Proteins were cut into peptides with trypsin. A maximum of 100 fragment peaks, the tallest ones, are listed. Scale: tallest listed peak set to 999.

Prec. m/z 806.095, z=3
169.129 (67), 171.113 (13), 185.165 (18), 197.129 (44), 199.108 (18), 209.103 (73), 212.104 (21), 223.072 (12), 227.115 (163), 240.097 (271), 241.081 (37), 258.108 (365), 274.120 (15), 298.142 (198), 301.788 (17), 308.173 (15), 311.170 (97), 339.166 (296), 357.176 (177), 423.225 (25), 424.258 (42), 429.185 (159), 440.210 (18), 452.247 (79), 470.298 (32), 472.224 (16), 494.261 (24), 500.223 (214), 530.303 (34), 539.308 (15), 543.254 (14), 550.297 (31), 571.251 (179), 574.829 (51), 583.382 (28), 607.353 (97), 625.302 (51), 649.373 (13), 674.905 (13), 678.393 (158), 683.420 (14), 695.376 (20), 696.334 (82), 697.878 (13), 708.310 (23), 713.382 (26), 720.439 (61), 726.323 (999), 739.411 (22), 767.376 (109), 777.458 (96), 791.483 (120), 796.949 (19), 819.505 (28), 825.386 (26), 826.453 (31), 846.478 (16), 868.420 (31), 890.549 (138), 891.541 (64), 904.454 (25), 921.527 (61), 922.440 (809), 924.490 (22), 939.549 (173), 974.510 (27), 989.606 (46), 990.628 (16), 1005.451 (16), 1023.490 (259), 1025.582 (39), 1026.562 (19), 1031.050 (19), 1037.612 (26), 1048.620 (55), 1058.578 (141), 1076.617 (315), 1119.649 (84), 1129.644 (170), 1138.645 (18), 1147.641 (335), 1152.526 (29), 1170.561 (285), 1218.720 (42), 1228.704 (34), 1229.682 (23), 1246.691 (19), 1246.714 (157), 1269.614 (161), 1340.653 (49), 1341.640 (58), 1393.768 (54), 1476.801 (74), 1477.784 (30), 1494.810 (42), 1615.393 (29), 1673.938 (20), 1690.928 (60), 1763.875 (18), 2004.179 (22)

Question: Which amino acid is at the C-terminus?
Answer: That is histidine (H).

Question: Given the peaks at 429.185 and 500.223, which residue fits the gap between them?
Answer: The interval measures 71.038 and matches alanine (A), residue mass 71.037.

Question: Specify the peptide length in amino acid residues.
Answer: It has 22 residues.

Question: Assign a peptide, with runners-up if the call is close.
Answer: EQVIKDLLHAVFTPVPEAMAAH
Probability: 99%
Other contenders: none

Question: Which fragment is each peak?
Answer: 171.113 = int(AV), 197.129 = int(PV), 199.108 = int(TP), 209.103 = y2-H2O, 227.115 = y2, 240.097 = b2-H2O, 241.081 = b2-NH3, 258.108 = b2, 274.120 = int(AMA), 308.173 = int(HAV), 339.166 = b3-H2O, 357.176 = b3, 429.185 = y4, 452.247 = b4-H2O, 470.298 = int(IKDL), 494.261 = int(PVPEA), 500.223 = y5, 530.303 = b9-NH3²⁺, 571.251 = int(PEAMAA), 625.302 = int(PVPEAM), 695.376 = b6-H2O, 708.310 = y7-H2O, 713.382 = b6, 726.323 = y7, 739.411 = b13-NH3²⁺, 825.386 = y8, 826.453 = b7, 921.527 = b8-H2O, 922.440 = y9, 939.549 = b8, 1023.490 = y10, 1058.578 = b9-H2O, 1076.617 = b9, 1119.649 = a10, 1129.644 = b10-H2O, 1147.641 = b10, 1152.526 = y11-H2O, 1170.561 = y11, 1218.720 = a11, 1228.704 = b11-H2O, 1229.682 = b11-NH3, 1246.714 = b11, 1269.614 = y12, 1340.653 = y13, 1393.768 = b12, 1476.801 = b13-H2O, 1477.784 = b13-NH3, 1494.810 = b13, 1673.938 = b15-NH3, 1690.928 = b15